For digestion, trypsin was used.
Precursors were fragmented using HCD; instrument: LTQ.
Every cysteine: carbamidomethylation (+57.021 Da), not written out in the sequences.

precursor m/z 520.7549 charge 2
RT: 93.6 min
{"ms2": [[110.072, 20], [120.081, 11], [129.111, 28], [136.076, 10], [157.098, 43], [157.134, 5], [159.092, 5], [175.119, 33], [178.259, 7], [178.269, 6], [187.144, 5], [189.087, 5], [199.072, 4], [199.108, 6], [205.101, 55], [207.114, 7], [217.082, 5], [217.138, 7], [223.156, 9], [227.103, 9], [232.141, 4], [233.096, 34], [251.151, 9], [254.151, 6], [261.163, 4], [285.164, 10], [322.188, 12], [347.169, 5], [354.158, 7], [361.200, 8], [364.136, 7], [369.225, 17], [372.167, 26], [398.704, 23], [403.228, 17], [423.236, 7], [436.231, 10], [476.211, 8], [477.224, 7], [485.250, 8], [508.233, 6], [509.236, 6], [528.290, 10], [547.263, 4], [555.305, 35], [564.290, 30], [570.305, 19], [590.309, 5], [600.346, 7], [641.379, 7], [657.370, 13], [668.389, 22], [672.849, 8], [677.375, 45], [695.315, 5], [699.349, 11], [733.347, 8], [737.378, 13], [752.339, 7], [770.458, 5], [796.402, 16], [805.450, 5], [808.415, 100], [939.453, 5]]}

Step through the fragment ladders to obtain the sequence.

The precursor appears at m/z 520.7549 with charge 2+; its neutral mass is 1039.495 Da.

Reading from the C-terminal end, the y series starts at water plus a proton (19.018):
y1 175.119: +156.101 = R
y2 322.188: +147.069 = F
y3 436.231: +114.043 = N
y4 564.290: +128.059 = Q
y5 677.375: +113.085 = L/I
y6 808.415: +131.040 = M
y7 939.453: +131.038 = M
Beyond the last y ion, up to the whole peptide (MH+): 101.05 = T

Reading from the N-terminal end, the b series starts at a proton (1.007):
b2 233.096: +232.089 = perhaps M + T (order unknown)
b3 364.136: +131.040 = M
b4 477.224: +113.088 = L/I

Record: peptide TMMLQNFR, matched; mass 1039.494 Da, calculated. Note that the steps do not separate L from I.

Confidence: 99%
Matched peaks: F immonium 120.081; y1 175.119; a2 205.101; b2 233.096; y2 322.188; b3 364.136; y3 436.231; b4 477.224; y4-NH3 547.263; y4 564.290; y5 677.375; y6 808.415; y7 939.453
Likely interfering peptide: SFHIWPPR (2+), giving y3 369.225; b3 372.167; b4 485.250; y4 555.305; y5 668.389; y6 805.450